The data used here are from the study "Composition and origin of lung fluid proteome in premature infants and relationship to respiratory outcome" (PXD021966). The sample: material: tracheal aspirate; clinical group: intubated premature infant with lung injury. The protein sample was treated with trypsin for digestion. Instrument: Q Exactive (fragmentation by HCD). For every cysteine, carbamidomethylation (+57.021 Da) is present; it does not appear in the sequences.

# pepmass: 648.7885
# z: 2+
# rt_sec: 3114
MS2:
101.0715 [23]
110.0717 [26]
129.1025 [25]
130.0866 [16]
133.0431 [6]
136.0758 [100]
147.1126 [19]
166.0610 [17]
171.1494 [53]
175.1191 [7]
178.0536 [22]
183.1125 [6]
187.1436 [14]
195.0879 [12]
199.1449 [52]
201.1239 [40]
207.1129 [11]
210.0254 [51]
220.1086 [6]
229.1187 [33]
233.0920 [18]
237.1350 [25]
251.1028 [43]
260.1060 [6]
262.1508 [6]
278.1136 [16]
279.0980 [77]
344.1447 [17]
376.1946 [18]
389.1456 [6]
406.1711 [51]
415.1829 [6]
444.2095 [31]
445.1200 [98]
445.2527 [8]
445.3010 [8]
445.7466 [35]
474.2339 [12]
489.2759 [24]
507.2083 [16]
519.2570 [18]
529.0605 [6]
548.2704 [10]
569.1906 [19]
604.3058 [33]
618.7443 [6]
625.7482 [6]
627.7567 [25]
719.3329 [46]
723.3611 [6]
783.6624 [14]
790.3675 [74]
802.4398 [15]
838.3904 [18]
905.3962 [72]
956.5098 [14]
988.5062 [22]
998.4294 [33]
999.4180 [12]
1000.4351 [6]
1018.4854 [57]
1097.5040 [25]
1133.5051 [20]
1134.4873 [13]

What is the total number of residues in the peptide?
11 residues in total.

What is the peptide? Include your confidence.
YDLDADDINSR
Confidence in the match: confident, 99%
Close rivals: nothing close

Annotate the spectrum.
- Y immonium, 136.0758
- b2, 279.0980
- y7, 790.3675
- y8, 905.3962
- y9, 1018.4854
- y6, 719.3329
- a2, 251.1028
- y5, 604.3058
- y4, 489.2759
- y10, 1133.5051
- y3, 376.1946
- internal DLD, 344.1447
- b4, 507.2083
- y1, 175.1191
- internal DLDA, 415.1829
- y2, 262.1508

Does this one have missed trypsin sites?
No site was missed.

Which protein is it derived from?
Aquaporin-1 (AQP1, P29972), residues 253 to 263.